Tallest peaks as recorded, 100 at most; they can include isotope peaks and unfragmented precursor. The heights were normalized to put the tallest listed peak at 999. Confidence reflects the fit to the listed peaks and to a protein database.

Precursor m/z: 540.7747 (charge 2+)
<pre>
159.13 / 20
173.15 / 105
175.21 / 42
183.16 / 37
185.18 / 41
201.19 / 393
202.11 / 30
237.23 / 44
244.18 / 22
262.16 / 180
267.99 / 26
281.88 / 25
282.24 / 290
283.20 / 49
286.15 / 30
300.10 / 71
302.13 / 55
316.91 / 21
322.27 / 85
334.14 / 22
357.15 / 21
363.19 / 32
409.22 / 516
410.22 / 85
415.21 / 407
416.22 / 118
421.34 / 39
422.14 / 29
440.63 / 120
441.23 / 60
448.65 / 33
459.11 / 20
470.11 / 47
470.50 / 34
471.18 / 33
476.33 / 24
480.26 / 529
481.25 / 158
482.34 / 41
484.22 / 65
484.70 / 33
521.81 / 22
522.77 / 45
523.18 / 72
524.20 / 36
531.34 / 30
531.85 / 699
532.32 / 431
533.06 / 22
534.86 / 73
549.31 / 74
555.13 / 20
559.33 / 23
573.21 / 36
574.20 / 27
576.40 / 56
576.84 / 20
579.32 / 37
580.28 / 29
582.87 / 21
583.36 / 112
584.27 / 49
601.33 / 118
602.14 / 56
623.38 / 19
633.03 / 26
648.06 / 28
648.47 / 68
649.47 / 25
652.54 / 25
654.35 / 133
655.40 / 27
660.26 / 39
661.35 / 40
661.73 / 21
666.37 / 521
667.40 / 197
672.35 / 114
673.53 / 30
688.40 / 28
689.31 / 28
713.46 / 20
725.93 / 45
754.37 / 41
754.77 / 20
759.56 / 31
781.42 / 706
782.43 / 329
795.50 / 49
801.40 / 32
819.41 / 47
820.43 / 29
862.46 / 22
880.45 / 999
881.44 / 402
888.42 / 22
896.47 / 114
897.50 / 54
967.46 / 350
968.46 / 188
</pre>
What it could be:
1. ISVDWAFSR - 0.99
Calculated mass: 1079.5400 Da
Error: -4.8 ppm
Matched intensity: 75%
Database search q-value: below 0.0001
Species: Prymnesium parvum
Precursor neutral mass: 1079.535 Da
Fragment assignments: W immonium at 159.13, a2 at 173.15, y1 at 175.21, b2-18 at 183.16, b2 at 201.19, y2-18 at 244.18, y2 at 262.16, b3-18 at 282.24, y3 at 409.22, y3+i at 410.22, b4 at 415.21, b4+i at 416.22, y7^2 at 440.63, y4 at 480.26, y4+i at 481.25, precursor-18^2 at 531.85, b5-18 at 583.36, b5-18+i at 584.27, b5 at 601.33, b5+i at 602.14, b6-18 at 654.35, b6-18+i at 655.40, y5 at 666.37, y5+i at 667.40, b6 at 672.35, b6+i at 673.53, y6 at 781.42, y6+i at 782.43, b7-18 at 801.40, b7 at 819.41, b7+i at 820.43, y7-18 at 862.46, y7 at 880.45, y7+i at 881.44, b8-18 at 888.42, y8 at 967.46, y8+i at 968.46

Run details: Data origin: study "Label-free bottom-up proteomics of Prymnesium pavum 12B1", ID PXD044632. The origin of the sample is Prymnesium parvum. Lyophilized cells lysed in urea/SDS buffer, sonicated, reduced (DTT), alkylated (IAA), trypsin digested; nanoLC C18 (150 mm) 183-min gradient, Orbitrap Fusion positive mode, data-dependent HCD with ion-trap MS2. The sample: strain: 12B1; material: lyophilized cell pellet; extract: tryptic peptides (urea/SDS lysate). Protein cleavage by trypsin. The instrument in this experiment was Orbitrap Fusion; ions were fragmented by CID. The fragment scans are low resolution (about ±0.5 m/z).